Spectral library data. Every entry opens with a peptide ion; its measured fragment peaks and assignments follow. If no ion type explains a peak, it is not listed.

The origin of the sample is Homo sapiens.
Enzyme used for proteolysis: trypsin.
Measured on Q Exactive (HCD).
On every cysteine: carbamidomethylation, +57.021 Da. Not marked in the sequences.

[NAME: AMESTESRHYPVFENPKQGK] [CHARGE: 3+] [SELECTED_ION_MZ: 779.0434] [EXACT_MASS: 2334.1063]
MZ|RA|Annotation
175.090|0.63|a2
203.085|0.40|b2
204.134|0.19|y2
226.154|0.13|internal-PK
332.192|0.20|y3
515.224|0.52|b9²⁺
557.340|0.34|y5
572.311|0.76|y10²⁺
596.755|0.76|b10²⁺
645.279|0.17|b11²⁺
653.839|0.17|y11²⁺
671.384|0.18|y6
694.814|0.29|b12²⁺
711.679|0.20|y18³⁺
755.361|0.22|y19³⁺
768.351|0.13|b13²⁺
773.038|0.24|p-H2O³⁺
773.372|0.38|p-NH3³⁺
800.426|0.18|y7
843.937|0.12|y14²⁺
889.898|0.18|b15²⁺
892.383|0.12|b8
908.462|0.13|y15²⁺
947.494|0.49|y8
958.983|0.14|y16²⁺
993.977|0.12|y17-NH3²⁺
1002.497|0.58|y17²⁺
1029.441|0.43|b9
1058.011|0.17|y18-H2O²⁺
1067.021|0.70|y18²⁺
1143.616|1.00|y10
1192.506|0.66|b10
//
Assignment confidence: near certain